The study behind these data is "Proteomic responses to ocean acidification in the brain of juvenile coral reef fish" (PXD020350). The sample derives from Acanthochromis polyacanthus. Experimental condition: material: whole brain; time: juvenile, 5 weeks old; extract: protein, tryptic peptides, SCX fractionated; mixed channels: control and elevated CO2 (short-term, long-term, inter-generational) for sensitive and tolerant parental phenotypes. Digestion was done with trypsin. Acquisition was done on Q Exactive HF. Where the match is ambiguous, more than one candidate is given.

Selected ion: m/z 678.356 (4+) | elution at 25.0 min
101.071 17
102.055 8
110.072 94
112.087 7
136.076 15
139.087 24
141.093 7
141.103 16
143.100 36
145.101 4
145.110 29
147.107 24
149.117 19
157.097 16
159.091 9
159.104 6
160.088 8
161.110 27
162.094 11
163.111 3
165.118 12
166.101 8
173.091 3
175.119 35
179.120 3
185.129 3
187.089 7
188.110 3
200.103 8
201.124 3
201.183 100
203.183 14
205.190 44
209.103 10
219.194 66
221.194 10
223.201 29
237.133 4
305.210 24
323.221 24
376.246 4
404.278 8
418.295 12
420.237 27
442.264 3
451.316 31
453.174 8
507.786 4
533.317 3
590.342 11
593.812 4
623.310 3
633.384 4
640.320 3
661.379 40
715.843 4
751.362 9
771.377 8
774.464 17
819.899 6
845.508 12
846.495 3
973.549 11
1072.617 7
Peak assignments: imm(Q) 101.071, imm(E) 102.055, imm(H) 110.072, imm(R-NH3) 112.087, y1 175.119, intact tag 305.210, b1 420.237, internal-HAEN[+0.9840] 453.174, y8++ 507.786, b2 533.317, b3 590.342, y10++ 593.812, a4 633.384, b4 661.379, y12++ 715.843, y13++ 751.362, y6-NH3 771.377, b5 774.464, y14++ 819.899, b6 845.508, b7 973.549, b8 1072.617
Peptide candidates:
#1 [+304.2054]-DLGAIAQVHAEN[+0.9840]GDIIAEEQRR: 95%
PTMs: an iTRAQ 8-plex tag on the N-terminus and deamidation on N12 | Monoisotopic mass: 2709.3989 Da | Explained intensity: 35% | Backbone bonds with an ion: 13 of 21 | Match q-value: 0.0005 | Protein's organism: Acanthochromis polyacanthus | Neutral mass: 2709.395 Da | Order not fixed by the main ion series: E11-N12, G13-D14, I15-R21